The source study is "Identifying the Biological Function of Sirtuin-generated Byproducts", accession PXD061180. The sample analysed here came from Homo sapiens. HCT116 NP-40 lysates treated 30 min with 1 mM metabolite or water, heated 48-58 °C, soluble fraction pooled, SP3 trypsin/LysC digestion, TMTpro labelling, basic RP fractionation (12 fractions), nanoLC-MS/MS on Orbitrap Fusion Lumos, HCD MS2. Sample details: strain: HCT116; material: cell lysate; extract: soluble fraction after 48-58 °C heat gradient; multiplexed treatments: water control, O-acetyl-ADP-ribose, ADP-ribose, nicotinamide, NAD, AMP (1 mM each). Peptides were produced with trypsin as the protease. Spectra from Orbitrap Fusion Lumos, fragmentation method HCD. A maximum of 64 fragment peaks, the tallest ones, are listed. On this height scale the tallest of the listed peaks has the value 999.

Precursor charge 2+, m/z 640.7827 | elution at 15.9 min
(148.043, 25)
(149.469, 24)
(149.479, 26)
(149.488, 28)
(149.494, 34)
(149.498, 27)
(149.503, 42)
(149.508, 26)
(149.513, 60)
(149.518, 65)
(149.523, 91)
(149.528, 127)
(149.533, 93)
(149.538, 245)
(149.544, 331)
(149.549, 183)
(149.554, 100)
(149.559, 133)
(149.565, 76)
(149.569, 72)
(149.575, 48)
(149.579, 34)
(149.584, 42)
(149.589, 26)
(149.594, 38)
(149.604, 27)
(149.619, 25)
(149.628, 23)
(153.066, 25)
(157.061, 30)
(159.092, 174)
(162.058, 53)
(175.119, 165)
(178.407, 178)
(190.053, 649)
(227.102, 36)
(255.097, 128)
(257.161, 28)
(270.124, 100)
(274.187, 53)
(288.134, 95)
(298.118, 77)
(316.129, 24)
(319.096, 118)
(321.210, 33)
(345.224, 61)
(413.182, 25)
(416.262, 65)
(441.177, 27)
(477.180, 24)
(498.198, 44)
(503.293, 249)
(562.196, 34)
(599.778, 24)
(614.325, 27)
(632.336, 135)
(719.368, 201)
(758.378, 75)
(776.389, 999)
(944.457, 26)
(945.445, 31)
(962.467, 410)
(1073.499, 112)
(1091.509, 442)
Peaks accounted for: 175.119 is y1 +R; 274.187 is y2 +V; 345.224 is y3 +A; 416.262 is y4 +A; 503.293 is y5 +S; 632.336 is y6 +E; 719.368 is y7 +S; 776.389 is y8 +G; 962.467 is y9 +W; 1091.509 is y10 +E; 190.053 is b1 +(ac)-M(ox); 319.096 is b2 +E; 562.196 is b4 +WG; 257.161 is y2-NH3; 614.325 is y6-H2O; 758.378 is y8-H2O; 944.457 is y9-H2O; 945.445 is y9-NH3; 1073.499 is y10-H2O; 255.097 is b2-CH4SO; 441.177 is b3-CH4SO; 498.198 is b4-CH4SO; 162.058 is a1; 477.180 is a3; 288.134 is internal EW-CO; 298.118 is internal EW-H2O; 316.129 is internal EW; 159.092 is imm W
Likeliest peptide: (ac)-M(ox)EWGSESAAVR, near certain, 99%
Precursor mass error: +0.4 ppm
Explained intensity: 64%
Protein: Endoplasmic reticulum metallopeptidase 1 (ERMP1, Q7Z2K6)
Residues: 1-11